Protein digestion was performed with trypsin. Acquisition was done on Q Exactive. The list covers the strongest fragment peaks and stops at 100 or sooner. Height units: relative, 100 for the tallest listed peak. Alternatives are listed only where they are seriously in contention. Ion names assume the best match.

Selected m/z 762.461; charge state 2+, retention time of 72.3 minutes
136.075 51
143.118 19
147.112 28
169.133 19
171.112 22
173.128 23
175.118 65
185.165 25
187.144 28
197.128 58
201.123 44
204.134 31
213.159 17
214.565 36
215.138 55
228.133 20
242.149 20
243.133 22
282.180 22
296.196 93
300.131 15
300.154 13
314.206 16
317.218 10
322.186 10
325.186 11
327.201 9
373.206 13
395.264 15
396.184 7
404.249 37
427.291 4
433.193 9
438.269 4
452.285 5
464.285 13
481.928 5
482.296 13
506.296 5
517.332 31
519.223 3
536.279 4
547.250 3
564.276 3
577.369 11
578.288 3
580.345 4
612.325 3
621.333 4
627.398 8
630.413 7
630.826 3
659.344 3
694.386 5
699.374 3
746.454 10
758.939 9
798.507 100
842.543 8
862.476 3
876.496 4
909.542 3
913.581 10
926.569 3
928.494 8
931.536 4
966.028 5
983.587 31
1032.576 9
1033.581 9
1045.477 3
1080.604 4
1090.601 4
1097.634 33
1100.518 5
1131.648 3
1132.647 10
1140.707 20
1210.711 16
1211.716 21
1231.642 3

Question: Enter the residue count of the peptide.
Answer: It has 15 residues.

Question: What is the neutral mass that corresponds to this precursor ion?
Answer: Neutral mass = 2 × (m/z − 1.00728) = 1522.907 Da.

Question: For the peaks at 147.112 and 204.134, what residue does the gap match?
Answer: They sit 57.022 apart, and that matches glycine (G) (residue mass 57.021).

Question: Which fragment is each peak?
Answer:
- 147.112: y1
- 204.134: y2
- 317.218: y3
- 404.249: y4
- 517.332: y5
- 630.413: y6
- 798.507: y8
- 926.569: y9
- 983.587: y10
- 1097.634: y11
- 1210.711: y12
- 215.138: b2
- 314.206: b3
- 427.291: b4
- 909.542: y9-NH3
- 1080.604: y11-NH3
- 197.128: b2-H2O
- 296.196: b3-H2O
- 580.345: b6-H2O
- 876.496: b9-H2O
- 187.144: a2
- 143.118: internal IG-CO
- 171.112: internal IG
- 173.128: internal TV-CO
- 185.165: internal VL-CO
- 201.123: internal TV
- 213.159: internal VL
- 228.133: internal LN
- 282.180: internal PAI
- 300.131: internal NGQ
- 327.201: internal VLN
- 395.264: internal PAII
- 482.296: internal PAIIS
- 1211.716: y12 isotope

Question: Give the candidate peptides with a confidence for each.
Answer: LTVLNGQPAIISIGK
Conf.: secure, 99%

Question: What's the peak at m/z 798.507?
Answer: The peak at m/z 798.507 is the ion y8, which here means the last 8 residues (PAIISIGK), charge 1+.